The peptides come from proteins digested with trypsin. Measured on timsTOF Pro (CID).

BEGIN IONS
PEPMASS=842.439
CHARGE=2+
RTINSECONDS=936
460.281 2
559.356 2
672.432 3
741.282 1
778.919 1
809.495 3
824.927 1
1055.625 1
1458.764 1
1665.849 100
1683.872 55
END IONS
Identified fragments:
y4: 460.281
y5: 559.356
y6: 672.432
y7: 809.495
y9: 1055.625
y13: 1458.764
p: 1683.872
Sequences that fit:
* QPNDSSFVHLVTALR (high)
Modified residues: none
Chemical formula: C74H118N22O23
Monoisotopic mass: 1682.8740 Da
Intensity explained: 39%
Bonds covered: 6 of 14
Stretches of unproven order: Q1-P2, N3-S6, F7-V8, T12-R15